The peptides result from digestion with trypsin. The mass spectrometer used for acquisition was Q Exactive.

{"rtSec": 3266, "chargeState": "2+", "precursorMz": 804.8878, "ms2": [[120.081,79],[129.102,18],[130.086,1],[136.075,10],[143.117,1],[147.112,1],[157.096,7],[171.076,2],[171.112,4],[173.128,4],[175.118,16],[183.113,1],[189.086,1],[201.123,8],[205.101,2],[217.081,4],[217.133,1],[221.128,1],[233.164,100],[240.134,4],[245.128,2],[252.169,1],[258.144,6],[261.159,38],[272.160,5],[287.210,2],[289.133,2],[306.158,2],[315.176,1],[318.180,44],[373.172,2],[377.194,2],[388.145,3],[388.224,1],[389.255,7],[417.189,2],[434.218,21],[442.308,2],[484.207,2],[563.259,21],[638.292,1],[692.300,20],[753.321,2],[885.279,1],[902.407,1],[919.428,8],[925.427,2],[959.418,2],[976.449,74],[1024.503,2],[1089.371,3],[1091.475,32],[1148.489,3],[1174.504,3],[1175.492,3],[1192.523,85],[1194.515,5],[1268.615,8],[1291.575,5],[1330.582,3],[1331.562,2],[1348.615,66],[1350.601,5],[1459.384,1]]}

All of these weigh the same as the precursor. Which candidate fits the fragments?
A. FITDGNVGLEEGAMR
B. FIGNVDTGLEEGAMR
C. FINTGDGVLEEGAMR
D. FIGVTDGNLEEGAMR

D
Matched fragment ions of the b and y series: 8 for A, 10 for B, 8 for C and 13 for D.

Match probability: 99%
Fragment matches:
* 175.12 = y1+ +R
* 306.16 = y2+ +M
* 377.19 = y3+ +A
* 434.22 = y4+ +G
* 563.26 = y5+ +E
* 692.30 = y6+ +E
* 919.43 = y8+ +NL
* 976.45 = y9+ +G
* 1091.48 = y10+ +D
* 1192.52 = y11+ +T
* 1348.62 = y13+ +GV
* 261.16 = b2+ +FI
* 318.18 = b3+ +G
* 289.13 = y2-NH3+
* 417.19 = y4-NH3+
* 902.41 = y8-NH3+
* 959.42 = y9-NH3+
* 1174.50 = y11-H2O+
* 1175.49 = y11-NH3+
* 233.16 = a2+
* 129.10 = GV-CO internal
* 143.12 = IG-CO internal
* 157.10 = GV internal
* 171.11 = IG internal
* 173.13 = VT-CO internal
* 183.11 = VT-H2O internal
* 189.09 = TD-CO internal
* 201.12 = VT internal
* 217.08 = TD internal
* 240.13 = GVT-H2O internal
* 258.14 = GVT internal
* 373.17 = GVTD internal
* 388.15 = TDGN internal
* 120.08 = imm F